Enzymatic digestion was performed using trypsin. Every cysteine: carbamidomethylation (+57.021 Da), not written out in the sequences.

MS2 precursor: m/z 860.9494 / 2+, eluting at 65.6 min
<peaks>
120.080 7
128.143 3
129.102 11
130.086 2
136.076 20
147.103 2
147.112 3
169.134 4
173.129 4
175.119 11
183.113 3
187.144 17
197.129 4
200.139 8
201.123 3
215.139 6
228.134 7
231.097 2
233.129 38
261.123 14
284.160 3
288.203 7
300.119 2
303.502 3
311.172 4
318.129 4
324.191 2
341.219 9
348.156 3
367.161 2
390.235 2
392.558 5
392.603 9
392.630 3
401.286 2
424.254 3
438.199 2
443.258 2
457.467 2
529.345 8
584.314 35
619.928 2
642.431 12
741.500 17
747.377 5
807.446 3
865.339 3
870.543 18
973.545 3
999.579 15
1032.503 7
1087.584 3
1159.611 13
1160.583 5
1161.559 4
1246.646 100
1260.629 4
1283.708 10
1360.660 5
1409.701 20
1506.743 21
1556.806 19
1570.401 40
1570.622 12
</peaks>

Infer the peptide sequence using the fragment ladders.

Precursor (2+) at m/z 860.9494: neutral mass 1719.884 Da.

Starting from water plus a proton (19.018), the y series reads from the C-terminus:
y1 175.119: +156.101 = R
y2 288.203: +113.084 = L/I
y3 401.286: +113.083 = L/I
y4 529.345: +128.059 = Q
y5 642.431: +113.086 = L/I
y6 741.500: +99.069 = V
y7 870.543: +129.043 = E
y8 999.579: +129.036 = E
y9 1159.611: +160.032 = C(+57.02)
y10 1246.646: +87.035 = S
y11 1409.701: +163.055 = Y
y12 1506.743: +97.042 = P
End of the y ladder to MH+: 214.15 = a gap, perhaps L/I + T

From these steps alone: {214.15}PYSCEEVLQLLR. L is written for L/I.

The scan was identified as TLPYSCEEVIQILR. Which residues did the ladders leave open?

The gap of 214.15 is TL, calculated 214.132.
Whole peptide: calculated 1719.887 Da, measured 1719.884.

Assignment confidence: 99%
Annotated peaks: 136.076 -> Y immonium, 175.119 -> y1, 187.144 -> a2, 197.129 -> b2-H2O, 215.139 -> b2, 233.129 -> internal PY-CO, 261.123 -> internal PY, 288.203 -> y2, 341.219 -> internal VIQ, 348.156 -> internal PYS, 401.286 -> y3, 529.345 -> y4, 642.431 -> y5, 741.500 -> y6, 870.543 -> y7, 999.579 -> y8, 1159.611 -> y9, 1246.646 -> y10, 1409.701 -> y11, 1506.743 -> y12